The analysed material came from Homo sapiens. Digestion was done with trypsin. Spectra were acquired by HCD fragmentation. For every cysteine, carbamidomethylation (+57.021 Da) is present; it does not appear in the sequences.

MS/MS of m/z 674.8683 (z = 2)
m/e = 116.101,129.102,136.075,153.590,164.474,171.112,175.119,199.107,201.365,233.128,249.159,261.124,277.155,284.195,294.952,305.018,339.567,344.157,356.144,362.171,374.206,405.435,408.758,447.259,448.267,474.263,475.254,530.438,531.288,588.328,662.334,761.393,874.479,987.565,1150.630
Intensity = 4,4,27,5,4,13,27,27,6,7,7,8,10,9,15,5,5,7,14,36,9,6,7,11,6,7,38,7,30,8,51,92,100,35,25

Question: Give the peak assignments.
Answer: 175.119 (y1+ +R), 474.263 (y4+ +ALD), 531.288 (y5+ +G), 662.334 (y6+ +M), 761.393 (y7+ +V), 874.479 (y8+ +I), 987.565 (y9+ +L), 1150.630 (y10+ +Y), 199.107 (b2+ +TP), 362.171 (b3+ +Y), 475.254 (b4+ +L), 344.157 (b3-H2O+), 171.112 (a2+), 447.259 (a4+), 233.128 (PY-CO internal), 249.159 (YL-CO internal), 261.124 (PY internal), 277.155 (YL internal), 374.206 (PYL internal), 136.075 (immonium Y)

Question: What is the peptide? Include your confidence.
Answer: TPYLIVMGALDR
Certainty: 99%

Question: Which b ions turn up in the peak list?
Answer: b2, b3 and b4.

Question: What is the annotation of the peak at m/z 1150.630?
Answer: It is y10+ at m/z 1150.630: the last 10 residues (YLIVMGALDR), charge 1+.

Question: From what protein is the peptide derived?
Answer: Protocadherin-20 (PCDH20, Q8N6Y1), residues 269 to 280.

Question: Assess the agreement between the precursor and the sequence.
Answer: The theoretical m/z is 674.8683, which gives an error of 0.0 ppm.